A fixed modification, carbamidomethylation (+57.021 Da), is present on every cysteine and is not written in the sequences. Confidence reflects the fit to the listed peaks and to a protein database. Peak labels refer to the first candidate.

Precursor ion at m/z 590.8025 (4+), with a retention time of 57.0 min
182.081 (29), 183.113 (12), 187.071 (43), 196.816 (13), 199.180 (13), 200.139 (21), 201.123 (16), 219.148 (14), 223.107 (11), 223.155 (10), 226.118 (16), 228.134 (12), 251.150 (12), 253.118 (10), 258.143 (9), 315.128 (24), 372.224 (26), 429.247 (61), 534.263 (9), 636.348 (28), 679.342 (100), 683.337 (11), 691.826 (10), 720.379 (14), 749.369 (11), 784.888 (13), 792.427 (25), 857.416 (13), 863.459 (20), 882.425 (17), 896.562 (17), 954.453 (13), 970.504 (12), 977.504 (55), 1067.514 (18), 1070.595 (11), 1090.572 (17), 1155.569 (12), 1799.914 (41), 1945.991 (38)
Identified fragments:
y3: 372.224
y4: 429.247
y6: 679.342
y7: 792.427
y8: 863.459
y9: 977.504
y10: 1090.572
y16: 1799.914
b2: 187.071
b3: 315.128
b13(2+): 749.369
b14(2+): 784.888
y2-17: 258.143
b12-18(2+): 683.337
internal LS-18: 183.113
internal QV-28: 200.139
internal LS: 201.123
internal HI-28: 223.155
internal PQ: 226.118
internal QV: 228.134
internal HI: 251.150
Rank 1: DAQVFSDKLEHINALSYGPQK
Match probability: 0.99
Modified residues: none
Chemical formula: C105H162N28O34
Precursor error: +0.0 ppm
Matched intensity: 65%
Cleavages seen: 10 of 20
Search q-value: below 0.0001
From protein: Alanine--tRNA ligase (ALA1, A0A8S8ZG11)
Protein's organism: Sordaria macrospora

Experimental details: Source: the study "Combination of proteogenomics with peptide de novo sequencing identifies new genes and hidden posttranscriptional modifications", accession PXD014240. The sample was taken from Sordaria macrospora. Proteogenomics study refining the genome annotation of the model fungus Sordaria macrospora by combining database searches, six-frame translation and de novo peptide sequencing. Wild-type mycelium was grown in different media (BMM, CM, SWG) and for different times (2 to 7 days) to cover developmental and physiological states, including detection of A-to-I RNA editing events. The sample: strain: R19027 (wild type); genotype: wild type; genome: PRJNA391581; material: mycelium; time: 7 days; medium: BMM liquid medium; method: trypsin digestion, pH 8. The peptides result from digestion with trypsin.